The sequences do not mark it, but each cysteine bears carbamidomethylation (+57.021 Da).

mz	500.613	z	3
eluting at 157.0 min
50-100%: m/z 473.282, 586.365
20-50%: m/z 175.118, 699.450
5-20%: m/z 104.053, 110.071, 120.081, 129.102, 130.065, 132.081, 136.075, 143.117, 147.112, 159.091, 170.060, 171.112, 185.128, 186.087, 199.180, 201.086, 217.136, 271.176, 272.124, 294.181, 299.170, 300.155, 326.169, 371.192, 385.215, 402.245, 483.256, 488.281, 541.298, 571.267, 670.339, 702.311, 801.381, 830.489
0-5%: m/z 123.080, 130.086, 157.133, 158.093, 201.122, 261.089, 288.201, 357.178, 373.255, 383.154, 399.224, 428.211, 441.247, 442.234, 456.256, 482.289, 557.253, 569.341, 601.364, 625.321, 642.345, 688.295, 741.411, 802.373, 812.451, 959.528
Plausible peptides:
* VGIEAAEMLLANLR: 99%
Molecular formula: C65H114N18O20S
Share of listed intensity explained: 69%
Bonds covered: 9 of 13
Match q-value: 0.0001
Species: Mus musculus
Observed mass: 1498.817 Da
Interpreted peaks: 175.118 is y1 | 288.201 is y2 | 402.245 is y3 | 473.282 is y4 | 586.365 is y5 | 699.450 is y6 | 830.489 is y7 | 959.528 is y8 | 399.224 is b4 | 541.298 is b6 | 670.339 is b7 | 801.381 is b8 | 158.093 is y1-NH3 | 271.176 is y2-NH3 | 385.215 is y3-NH3 | 456.256 is y4-NH3 | 569.341 is y5-NH3 | 129.102 is a2 | 642.345 is a7 | 143.117 is internal GI-CO | 157.133 is internal LA-CO | 171.112 is internal GI | 185.128 is internal LA | 186.087 is internal AN | 201.086 is internal EA | 261.089 is internal EM | 272.124 is internal EAA | 299.170 is internal LAN | 300.155 is internal GIE | 371.192 is internal GIEA | 104.053 is imm M

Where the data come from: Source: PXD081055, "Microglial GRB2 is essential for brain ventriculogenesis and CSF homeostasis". This one is from Mus musculus. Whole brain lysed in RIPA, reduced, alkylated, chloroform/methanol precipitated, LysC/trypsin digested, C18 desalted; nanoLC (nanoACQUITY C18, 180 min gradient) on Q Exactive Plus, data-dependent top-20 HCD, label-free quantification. Recorded for this sample: material: whole brain; genotype: wild type (Grb2 fl/fl control). The proteins had been digested by trypsin. Note that the data were acquired on Q Exactive Plus with HCD fragmentation.